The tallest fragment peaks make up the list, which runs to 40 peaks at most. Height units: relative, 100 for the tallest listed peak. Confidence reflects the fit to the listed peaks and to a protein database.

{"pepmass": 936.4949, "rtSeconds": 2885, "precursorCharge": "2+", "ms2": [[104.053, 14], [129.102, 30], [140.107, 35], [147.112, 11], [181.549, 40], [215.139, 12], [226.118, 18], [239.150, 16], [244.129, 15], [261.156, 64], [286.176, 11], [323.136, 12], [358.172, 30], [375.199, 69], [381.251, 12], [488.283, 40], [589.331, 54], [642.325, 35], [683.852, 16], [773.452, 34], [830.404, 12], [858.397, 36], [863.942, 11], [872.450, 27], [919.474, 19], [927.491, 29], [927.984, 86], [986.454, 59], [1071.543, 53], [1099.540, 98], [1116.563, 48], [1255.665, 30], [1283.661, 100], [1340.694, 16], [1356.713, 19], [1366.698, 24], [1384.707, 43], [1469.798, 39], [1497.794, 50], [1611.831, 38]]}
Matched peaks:
y1: 147.112
y2: 261.156
y3: 375.199
y4: 488.283
y5: 589.331
y6: 773.452
b5: 642.325
b7: 858.397
b8: 986.454
b9: 1099.540
b10: 1283.661
b11: 1384.707
b12: 1497.794
b13: 1611.831
y1-H2O: 129.102
y2-NH3: 244.129
y3-NH3: 358.172
b2-NH3: 239.150
b11-H2O: 1366.698
b11-H2O++: 683.852
a7: 830.404
a9: 1071.543
a10: 1255.665
a11: 1356.713
a12: 1469.798
parent-H2O++: 927.491
parent-NH3++: 927.984
internal TL: 215.139
internal K[+56.0262]T: 286.176
Peptide: VRQEESEQIK[+56.0262]TLNNK (probable, 90%)
Matched intensity: 82%
Bonds covered: 9 of 14
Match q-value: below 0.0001
From protein: Keratin, type II cytoskeletal 7 (KRT7, P08729)
Protein positions: 87-101
Organism: Homo sapiens
Observed mass: 1870.975 Da

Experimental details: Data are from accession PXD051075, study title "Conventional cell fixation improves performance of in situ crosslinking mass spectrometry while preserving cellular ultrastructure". Species in the dataset: Escherichia coli and Homo sapiens. Experimental condition: strain: A549; material: cells; treatment: 4% formaldehyde fixation; dose: 1 mM labeling reagent; time: 30 min labeling; medium: Ham's F-12K with 10% FBS. The proteins were cleaved with trypsin. MS instrument: Orbitrap Eclipse | fragmentation: HCD.